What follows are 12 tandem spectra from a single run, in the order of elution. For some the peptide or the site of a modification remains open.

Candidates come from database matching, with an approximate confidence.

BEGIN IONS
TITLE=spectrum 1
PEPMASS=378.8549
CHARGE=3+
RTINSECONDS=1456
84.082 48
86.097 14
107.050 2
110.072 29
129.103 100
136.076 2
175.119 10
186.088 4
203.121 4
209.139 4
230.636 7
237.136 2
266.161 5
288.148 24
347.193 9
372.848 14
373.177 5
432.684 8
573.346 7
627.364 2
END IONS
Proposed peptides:
1. LRC[+57.0215]EDRER picked at isotope +1 [99%]
Backbone bonds with an ion: 4 of 7; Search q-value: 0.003; Protein match: cyclic-guanylate-specific phosphodiesterase (PP_0218, Q88RB5); Organism: Pseudomonas putida; Measured neutral mass: 1133.543 Da (M+1 peak)
Ions assigned:
| m/z | ion |
|---|---|
| 86.097 | imm L/I |
| 175.119 | y1 |
| 230.636 | y3^2 |
| 288.148 | y4^2 |
| 372.848 | parent-NH3^3 |
| 432.684 | y6^2 |

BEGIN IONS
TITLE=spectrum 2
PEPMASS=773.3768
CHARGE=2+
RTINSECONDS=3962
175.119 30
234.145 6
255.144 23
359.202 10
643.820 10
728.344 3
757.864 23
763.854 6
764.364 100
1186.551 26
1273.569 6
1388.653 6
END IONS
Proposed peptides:
1. RAIQLC[+57.0215]EEGESPR picked at isotope +1 [85%]
Backbone bonds with an ion: 4 of 12; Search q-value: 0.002; Measured neutral mass: 1544.739 Da (M+1 peak)
Ions assigned:
| m/z | ion |
|---|---|
| 175.119 | y1 |
| 255.144 | y2-NH3 |
| 359.202 | y3 |
| 764.364 | parent-NH3^2 |
| 1186.551 | b10 |
| 1273.569 | b11 |
| 1388.653 | y12 |

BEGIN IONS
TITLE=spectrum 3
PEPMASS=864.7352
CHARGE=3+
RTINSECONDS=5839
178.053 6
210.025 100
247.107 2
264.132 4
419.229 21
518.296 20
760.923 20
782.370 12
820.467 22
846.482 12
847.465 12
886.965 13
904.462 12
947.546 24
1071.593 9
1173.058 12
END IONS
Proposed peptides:
1. EDNPGADWSGLPTYAN[+0.9840]GNFLPISR [15%]
2. EDN[+0.9840]PGADWSGLPTYANGNFLPISR [5%]
3. EDNPGADWSGLPTYANGN[+0.9840]FLPISR [5%]
Measured neutral mass: 2591.184 Da
Ions assigned for the leading candidate:
| m/z | ion |
|---|---|
| 846.482 | y7 |

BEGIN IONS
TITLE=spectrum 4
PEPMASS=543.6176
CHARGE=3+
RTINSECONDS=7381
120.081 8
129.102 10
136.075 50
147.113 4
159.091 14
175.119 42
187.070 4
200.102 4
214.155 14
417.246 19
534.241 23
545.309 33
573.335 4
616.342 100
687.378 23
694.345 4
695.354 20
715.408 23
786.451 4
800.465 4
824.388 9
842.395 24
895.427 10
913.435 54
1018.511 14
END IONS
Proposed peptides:
1. EGDRVVGEAVAQIER picked at isotope +1 [99%]
Backbone bonds with an ion: 7 of 14; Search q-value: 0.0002; Protein match: Methyl-accepting chemotaxis protein McpQ (mcpQ, Q88D09); Organism: Pseudomonas putida; Measured neutral mass: 1627.831 Da (M+1 peak)
Ions assigned:
| m/z | ion |
|---|---|
| 175.119 | y1 |
| 187.070 | b2 |
| 200.102 | internal-AQ |
| 417.246 | y3 |
| 545.309 | y4 |
| 616.342 | y5 |
| 695.354 | b7-H2O |
| 715.408 | y6 |
| 786.451 | y7 |
| 824.388 | b8-H2O |
| 842.395 | b8 |
| 895.427 | b9-H2O |
| 913.435 | b9 |

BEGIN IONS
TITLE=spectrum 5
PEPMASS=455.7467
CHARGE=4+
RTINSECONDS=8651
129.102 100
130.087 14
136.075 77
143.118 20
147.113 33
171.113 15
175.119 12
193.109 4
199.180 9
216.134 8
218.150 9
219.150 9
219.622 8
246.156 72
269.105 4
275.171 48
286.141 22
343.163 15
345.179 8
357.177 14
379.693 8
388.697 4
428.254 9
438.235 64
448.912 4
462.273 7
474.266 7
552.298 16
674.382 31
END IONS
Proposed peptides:
1. SKIDEYTKFVGIYGAK picked at isotope +1 [90%]
Backbone bonds with an ion: 5 of 15; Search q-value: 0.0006; Protein match: Aspartate--tRNA(Asp/Asn) ligase (aspS, Q88NJ4); Organism: Pseudomonas putida; Measured neutral mass: 1818.958 Da (M+1 peak)
Ions assigned:
| m/z | ion |
|---|---|
| 129.102 | y1-H2O |
| 130.087 | y1-NH3 |
| 136.075 | imm Y |
| 143.118 | internal-GI-CO |
| 147.113 | y1 |
| 171.113 | internal-GI |
| 216.134 | b2 |
| 218.150 | y2 |
| 219.622 | y4^2 |
| 275.171 | y3 |
| 438.235 | y4 |

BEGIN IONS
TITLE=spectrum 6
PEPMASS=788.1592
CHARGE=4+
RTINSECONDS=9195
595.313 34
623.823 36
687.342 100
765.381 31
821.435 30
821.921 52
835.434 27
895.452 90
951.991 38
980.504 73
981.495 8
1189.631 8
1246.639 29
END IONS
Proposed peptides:
1. SRAGLSDPNRPSGSFLFLGPTGVGKTELC[+57.0215]K picked at isotope +1 [60%]
Measured neutral mass: 3148.608 Da (M+1 peak)
Ions assigned:
| m/z | ion |
|---|---|
| 595.313 | y11^2 |
| 623.823 | y12^2 |
| 687.342 | b7 |
| 765.381 | b15^2 |
| 821.435 | y23^3 |
| 821.921 | b16^2 |
| 835.434 | y7 |
| 895.452 | b17^2 |
| 951.991 | b18^2 |
| 980.504 | b19^2 |
| 1189.631 | y11 |
| 1246.639 | y12 |

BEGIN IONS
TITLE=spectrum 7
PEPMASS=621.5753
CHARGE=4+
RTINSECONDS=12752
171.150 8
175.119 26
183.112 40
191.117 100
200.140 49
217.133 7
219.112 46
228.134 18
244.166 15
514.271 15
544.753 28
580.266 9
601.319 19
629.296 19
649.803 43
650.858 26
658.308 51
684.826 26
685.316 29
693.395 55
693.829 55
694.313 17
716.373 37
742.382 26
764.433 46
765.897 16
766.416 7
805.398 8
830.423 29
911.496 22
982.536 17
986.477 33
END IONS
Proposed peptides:
1. QVPAAHVHDSAMAALAFAYANVVK picked at isotope +2 [90%]
Backbone bonds with an ion: 7 of 23; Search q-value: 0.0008; Protein match: Hydrolase, isochorismatase family (PP_2233, Q88KQ7); Organism: Pseudomonas putida; Measured neutral mass: 2482.272 Da (M+2 peak)
Ions assigned:
| m/z | ion |
|---|---|
| 191.117 | internal-AF-CO |
| 200.140 | a2 |
| 219.112 | internal-AF |
| 228.134 | b2 |
| 649.803 | b13-NH3^2 |
| 658.308 | b13^2 |
| 684.826 | b14-H2O^2 |
| 685.316 | b14-NH3^2 |
| 693.395 | y6 |
| 693.829 | b14^2 |
| 764.433 | y7 |
| 911.496 | y8 |
| 982.536 | y9 |

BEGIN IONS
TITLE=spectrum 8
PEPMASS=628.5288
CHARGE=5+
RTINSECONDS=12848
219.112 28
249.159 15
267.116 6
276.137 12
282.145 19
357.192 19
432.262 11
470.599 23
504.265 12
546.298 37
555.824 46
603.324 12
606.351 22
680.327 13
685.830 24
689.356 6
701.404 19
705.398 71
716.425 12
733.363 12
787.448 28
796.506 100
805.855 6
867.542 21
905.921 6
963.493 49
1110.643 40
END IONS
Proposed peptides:
1. YLQLC[+57.0215]AEHNIQVC[+57.0215]VPTTPAQIYHLLR picked at isotope +1 [60%]
Measured neutral mass: 3137.608 Da (M+1 peak)
Ions assigned:
| m/z | ion |
|---|---|
| 249.159 | a2 |
| 470.599 | y12^3 |
| 555.824 | y9^2 |
| 606.351 | y10^2 |
| 685.830 | b11^2 |
| 701.404 | y5 |
| 705.398 | y12^2 |
| 1110.643 | y9 |

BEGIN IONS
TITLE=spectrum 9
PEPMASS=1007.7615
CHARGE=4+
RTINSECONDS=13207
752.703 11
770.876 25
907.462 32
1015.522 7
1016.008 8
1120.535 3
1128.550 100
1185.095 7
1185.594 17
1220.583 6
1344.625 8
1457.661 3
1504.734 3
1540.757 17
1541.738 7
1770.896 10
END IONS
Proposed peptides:
1. AYTLFATHYFELTVLPESEPLVANVHLNATEHNER picked at isotope +2 [60%]
Measured neutral mass: 4027.017 Da (M+2 peak)
Ions assigned:
| m/z | ion |
|---|---|
| 752.703 | y20^3 |
| 770.876 | b13-H2O^2 |
| 907.462 | y16^2 |
| 1015.522 | y18^2 |
| 1128.550 | y20^2 |
| 1185.095 | y21^2 |
| 1185.594 | y21^2 13C |
| 1220.583 | y10 |
| 1344.625 | b11 |
| 1504.734 | y13 |
| 1540.757 | b13-H2O |
| 1770.896 | b15 |

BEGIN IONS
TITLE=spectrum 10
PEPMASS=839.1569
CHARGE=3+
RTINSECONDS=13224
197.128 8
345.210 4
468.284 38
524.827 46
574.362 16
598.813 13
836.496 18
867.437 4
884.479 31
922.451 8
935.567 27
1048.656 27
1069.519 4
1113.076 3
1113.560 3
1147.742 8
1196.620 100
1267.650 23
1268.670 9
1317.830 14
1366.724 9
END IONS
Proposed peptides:
1. RLGLAPIDVLVVAPSQPLDEIAAR picked at isotope +2 [85%]
Backbone bonds with an ion: 7 of 23; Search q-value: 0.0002; Protein match: PNPLA domain-containing protein (PP_1736, Q88M39); Organism: Pseudomonas putida; Measured neutral mass: 2514.449 Da (M+2 peak)
Ions assigned:
| m/z | ion |
|---|---|
| 468.284 | b9^2 |
| 524.827 | b10^2 |
| 574.362 | b11^2 |
| 598.813 | y11^2 |
| 836.496 | b8 |
| 884.479 | y8 |
| 935.567 | b9 |
| 1048.656 | b10 |
| 1196.620 | y11 |
| 1267.650 | y12 |
| 1317.830 | b13 |
| 1366.724 | y13 |

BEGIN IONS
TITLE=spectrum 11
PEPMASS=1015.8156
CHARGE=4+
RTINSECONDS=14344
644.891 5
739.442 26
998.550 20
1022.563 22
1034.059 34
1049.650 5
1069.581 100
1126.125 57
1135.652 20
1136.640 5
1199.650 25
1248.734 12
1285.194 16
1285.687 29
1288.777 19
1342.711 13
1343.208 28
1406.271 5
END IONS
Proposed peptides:
1. IINREIPADIIYEDDQILAFKDIAPAAPVHFLVIPK picked at isotope +2 [60%]
Measured neutral mass: 4059.233 Da (M+2 peak)
Ions assigned:
| m/z | ion |
|---|---|
| 644.891 | y12^2 |
| 739.442 | b6 |
| 1022.563 | b9 |
| 1049.650 | y9 |
| 1135.652 | b10 |
| 1248.734 | b11 |
| 1288.777 | y12 |

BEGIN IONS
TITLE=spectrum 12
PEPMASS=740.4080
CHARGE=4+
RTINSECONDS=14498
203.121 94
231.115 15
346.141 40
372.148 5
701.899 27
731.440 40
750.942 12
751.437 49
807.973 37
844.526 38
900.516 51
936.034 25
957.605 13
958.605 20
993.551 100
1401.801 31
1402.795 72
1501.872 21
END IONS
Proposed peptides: not identified
Measured neutral mass: 2957.603 Da

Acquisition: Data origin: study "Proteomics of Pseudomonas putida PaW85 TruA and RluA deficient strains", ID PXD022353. Derived from Pseudomonas putida KT2440. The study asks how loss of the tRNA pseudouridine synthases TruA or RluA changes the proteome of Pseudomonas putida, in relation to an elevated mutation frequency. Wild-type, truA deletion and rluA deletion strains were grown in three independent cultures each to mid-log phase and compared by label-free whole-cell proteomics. Recorded for this sample: strain: PaW85 (KT2440 isogenic); material: whole cells; genotype: truA deletion; medium: M9 glucose + casamino acids; time: mid-log phase. Digested with trypsin. MS/MS acquired on LTQ Orbitrap XL.